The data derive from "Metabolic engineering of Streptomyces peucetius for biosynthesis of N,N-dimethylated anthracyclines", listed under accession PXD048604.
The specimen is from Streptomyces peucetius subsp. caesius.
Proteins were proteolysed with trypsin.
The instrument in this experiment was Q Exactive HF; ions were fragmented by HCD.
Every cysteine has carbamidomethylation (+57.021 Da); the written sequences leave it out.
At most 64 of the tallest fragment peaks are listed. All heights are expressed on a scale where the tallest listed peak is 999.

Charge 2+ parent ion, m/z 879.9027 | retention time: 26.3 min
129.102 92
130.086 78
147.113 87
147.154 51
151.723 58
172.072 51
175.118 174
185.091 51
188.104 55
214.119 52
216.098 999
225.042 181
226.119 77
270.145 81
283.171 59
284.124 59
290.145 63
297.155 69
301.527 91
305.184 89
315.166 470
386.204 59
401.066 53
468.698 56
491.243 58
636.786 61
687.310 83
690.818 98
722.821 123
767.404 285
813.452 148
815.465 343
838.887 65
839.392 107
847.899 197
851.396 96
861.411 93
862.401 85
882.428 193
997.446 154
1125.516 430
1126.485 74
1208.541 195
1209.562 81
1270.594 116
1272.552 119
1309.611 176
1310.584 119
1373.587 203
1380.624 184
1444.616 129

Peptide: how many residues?
It has 16 residues.

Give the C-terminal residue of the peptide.
The residue is lysine (K).

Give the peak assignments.
147.113 → y_1+
767.404 → y_6+
882.428 → y_7+
997.446 → y_8+
1125.516 → y_10+
1272.552 → y_11+
636.786 → y_11++
1373.587 → y_12+
687.310 → y_12++
1444.616 → y_13+
722.821 → y_13++
216.098 → b_2+
315.166 → b_3+
386.204 → b_4+
129.102 → y_1-H2O+
130.086 → y_1-NH3+
690.818 → y_13-CH4SO++
297.155 → b_3-H2O+
188.104 → a_2+
847.899 → prec-CH4SO++
214.119 → internal NV

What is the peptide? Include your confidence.
TNVATM(ox)GADDFRSTEK - firm, 99%

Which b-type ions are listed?
b2, b3 and b4.